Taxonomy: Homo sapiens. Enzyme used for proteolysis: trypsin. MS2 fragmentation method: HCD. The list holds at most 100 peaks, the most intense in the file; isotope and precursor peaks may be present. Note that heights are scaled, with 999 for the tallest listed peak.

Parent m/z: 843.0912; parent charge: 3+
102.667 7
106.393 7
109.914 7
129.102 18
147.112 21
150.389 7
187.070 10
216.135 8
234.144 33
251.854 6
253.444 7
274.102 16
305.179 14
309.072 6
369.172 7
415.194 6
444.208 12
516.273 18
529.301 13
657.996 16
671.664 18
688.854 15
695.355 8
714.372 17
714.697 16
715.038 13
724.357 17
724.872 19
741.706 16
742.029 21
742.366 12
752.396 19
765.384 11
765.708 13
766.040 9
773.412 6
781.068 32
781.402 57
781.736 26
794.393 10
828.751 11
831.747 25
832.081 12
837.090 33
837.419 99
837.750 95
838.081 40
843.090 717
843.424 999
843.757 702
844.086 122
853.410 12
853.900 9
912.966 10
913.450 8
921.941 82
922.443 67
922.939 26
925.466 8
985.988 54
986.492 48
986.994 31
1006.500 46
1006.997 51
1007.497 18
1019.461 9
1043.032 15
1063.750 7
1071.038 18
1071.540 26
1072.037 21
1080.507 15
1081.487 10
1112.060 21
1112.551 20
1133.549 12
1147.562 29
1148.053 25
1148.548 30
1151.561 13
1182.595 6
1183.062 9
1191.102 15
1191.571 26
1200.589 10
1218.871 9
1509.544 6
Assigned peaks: 147.112 y1 +K; 234.144 y2 +S; 305.179 y3 +A; 516.273 y5 +PN; 688.854 y13(2+); 853.410 y16(2+) +EEA; 921.941 y17(2+) +H; 985.988 y18(2+) +K; 1071.038 y20(2+) +GI; 781.068 y22(3+) +SL; 187.070 b2 +GE; 274.102 b3 +S; 444.208 b5 +LG; 1151.561 b11; 1006.500 b19(2+); 1147.562 b22(2+) +PNA; 129.102 y1-H2O; 216.135 y2-H2O; 369.172 b4-H2O; 1133.549 b11-H2O; 837.090 prec-H2O(3+); 837.419 prec-NH3(3+); 843.090 prec(3+); 781.402 y22(3+) M+1; 781.736 y22(3+) M+2; 837.750 prec-NH3(3+) M+1; 838.081 prec-NH3(3+) M+2; 843.424 prec(3+) M+1; 843.757 prec(3+) M+2; 844.086 prec(3+) M+3; 922.443 y17(2+) M+1; 922.939 y17(2+) M+2; 986.492 y18(2+) M+1; 986.994 y18(2+) M+2; 1006.997 b19(2+) M+1; 1007.497 b19(2+) M+2; 1071.540 y20(2+) M+1; 1072.037 y20(2+) M+2
Possible peptides:
#1 GESLGIKHEEAPGHRPTTNPNASK, secure, 99%
PTMs: none
Monoisotopic mass: 2526.2575 Da
Explained intensity: 85%
From protein: Cysteine and glycine-rich protein 1 (CSRP1, P21291)
Observed mass: 2526.252 Da